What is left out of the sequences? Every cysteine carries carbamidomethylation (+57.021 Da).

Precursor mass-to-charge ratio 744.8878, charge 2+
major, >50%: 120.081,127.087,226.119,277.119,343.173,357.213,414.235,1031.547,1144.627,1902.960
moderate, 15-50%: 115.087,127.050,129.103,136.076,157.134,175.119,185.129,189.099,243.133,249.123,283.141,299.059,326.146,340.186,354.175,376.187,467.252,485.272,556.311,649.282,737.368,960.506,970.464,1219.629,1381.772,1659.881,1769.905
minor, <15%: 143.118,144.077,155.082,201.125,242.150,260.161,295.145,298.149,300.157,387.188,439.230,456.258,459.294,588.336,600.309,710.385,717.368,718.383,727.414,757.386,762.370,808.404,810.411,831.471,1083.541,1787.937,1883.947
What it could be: {"FEVSDAIK[Carbamyl]AAGPQL": "fairly high"}
Mods: carbamylation on K8 | Elemental formula: C66H105N17O22 | Monoisotopic mass: 1487.7620 Da | Backbone bonds with an ion: 9 of 13 | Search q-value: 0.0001 | Taxon: Pseudomonas aeruginosa | Order not fixed by the main ion series: F1-E2, S4-A6, Q13-L14
Peak labels: imm. F (120.08), internal AGP (226.12), y2-18 (242.15), y2-17 (243.13), a2 (249.12), y2 (260.16), b2 (277.12), internal GPQ (283.14), internal DAI (300.16), y3-17 (340.19), internal AGPQ (354.18), y3 (357.21), b3 (376.19), internal SDAI (387.19), y4 (414.24), y5 (485.27), y6 (556.31), b6 (649.28), y7-17 (710.39), y7 (727.41), b7 (762.37)

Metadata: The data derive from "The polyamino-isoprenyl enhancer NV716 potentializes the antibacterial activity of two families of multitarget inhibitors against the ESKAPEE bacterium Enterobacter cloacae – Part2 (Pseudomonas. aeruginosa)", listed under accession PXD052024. Sampled organism(s): Pseudomonas aeruginosa BWHPSA046. Conditions of this sample: strain: PAO1; material: total cell lysate; extract: streptavidin enrichment of desthiobiotin-clicked proteins. The protease here was trypsin. Analysis was carried out on Q Exactive Plus. Note that fragments of known charge are reported as if singly charged.